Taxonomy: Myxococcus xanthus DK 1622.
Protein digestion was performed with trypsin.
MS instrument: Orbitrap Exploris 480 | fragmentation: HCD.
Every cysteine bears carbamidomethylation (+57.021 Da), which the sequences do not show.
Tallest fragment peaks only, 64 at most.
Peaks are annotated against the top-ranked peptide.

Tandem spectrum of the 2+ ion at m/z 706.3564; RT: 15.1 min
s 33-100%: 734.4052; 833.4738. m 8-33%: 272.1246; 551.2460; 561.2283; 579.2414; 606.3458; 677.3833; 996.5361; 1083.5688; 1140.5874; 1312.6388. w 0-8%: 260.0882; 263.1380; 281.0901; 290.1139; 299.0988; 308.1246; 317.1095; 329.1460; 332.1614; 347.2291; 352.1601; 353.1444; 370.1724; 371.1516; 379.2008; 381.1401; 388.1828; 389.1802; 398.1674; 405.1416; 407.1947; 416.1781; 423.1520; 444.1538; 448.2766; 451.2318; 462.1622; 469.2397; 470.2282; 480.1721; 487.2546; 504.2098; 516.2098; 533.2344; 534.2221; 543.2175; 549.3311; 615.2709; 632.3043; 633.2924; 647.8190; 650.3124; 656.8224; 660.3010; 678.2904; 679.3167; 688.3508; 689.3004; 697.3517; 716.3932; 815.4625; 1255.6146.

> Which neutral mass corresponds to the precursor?
The expression (m/z − 1.00728) × 2 evaluates to 1410.698 Da.

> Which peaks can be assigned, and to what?
y(3) = 347.2291, y(4) = 448.2766, y(6) = 606.3458, y(7) = 677.3833, y(8) = 734.4052, y(9) = 833.4738, y(10) = 996.5361, y(11) = 1083.5688, y(12) = 1140.5874, y(13) = 1255.6146, y(14) = 1312.6388, y(14)(2+) = 656.8224, b(3) = 272.1246, b(4) = 329.1460, b(5) = 416.1781, b(6) = 579.2414, y(8)-18 = 716.3932, y(9)-18 = 815.4625, y(14)-18(2+) = 647.8190, b(5)-18 = 398.1674, b(6)-18 = 561.2283, b(7)-18 = 660.3010, a(5) = 388.1828, a(6) = 551.2460, prec-18(2+) = 697.3517, int. DGS = 260.0882, int. YV = 263.1380, int. GSY-18 = 290.1139, int. GSY = 308.1246, int. GDGS = 317.1095, int. GSYV = 407.1947, int. DGSY = 423.1520

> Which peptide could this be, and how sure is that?
VGDGSYVGAGTTVTK, probability 99%